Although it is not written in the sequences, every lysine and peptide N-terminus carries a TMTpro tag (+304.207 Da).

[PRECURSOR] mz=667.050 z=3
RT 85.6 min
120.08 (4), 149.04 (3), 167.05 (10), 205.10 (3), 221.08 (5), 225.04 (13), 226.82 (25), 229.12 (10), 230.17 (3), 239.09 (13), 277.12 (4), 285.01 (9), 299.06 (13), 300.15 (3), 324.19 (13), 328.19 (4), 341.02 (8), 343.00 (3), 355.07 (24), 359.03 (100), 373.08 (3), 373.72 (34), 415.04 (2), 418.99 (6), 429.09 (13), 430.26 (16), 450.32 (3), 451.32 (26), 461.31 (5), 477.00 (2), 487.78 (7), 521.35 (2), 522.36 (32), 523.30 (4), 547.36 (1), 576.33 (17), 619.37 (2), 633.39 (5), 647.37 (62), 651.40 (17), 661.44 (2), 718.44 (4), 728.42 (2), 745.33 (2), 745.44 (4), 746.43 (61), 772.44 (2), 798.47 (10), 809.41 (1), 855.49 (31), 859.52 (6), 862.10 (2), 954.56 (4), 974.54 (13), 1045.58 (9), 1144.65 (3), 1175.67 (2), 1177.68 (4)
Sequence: GVDAVIDAVGFEAK (99%)
Monoisotopic mass: 1998.1283 Da; Observed mass: 1998.128 Da; Residues whose order the peaks leave open: G1-V2
Fragment matches: y1+ (451.32); y2+ (522.36); y3+ (651.40); y4+ (798.47); y5+ (855.49); y6+ (954.56); b2+ (461.31); b3+ (576.33); b4+ (647.37); b5+ (746.43); b6+ (859.52); b7+ (974.54); b8+ (1045.58); b9+ (1144.65); y3-H2O+ (633.39); b5-H2O+ (728.42); a4+ (619.37); a5+ (718.44); int GF (205.10); int ID (229.12); int FE (277.12); int IDA (300.15); int VID (328.19); Imm-F (120.08)

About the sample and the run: Protease: trypsin. Acquisition instrument: Orbitrap Fusion Lumos.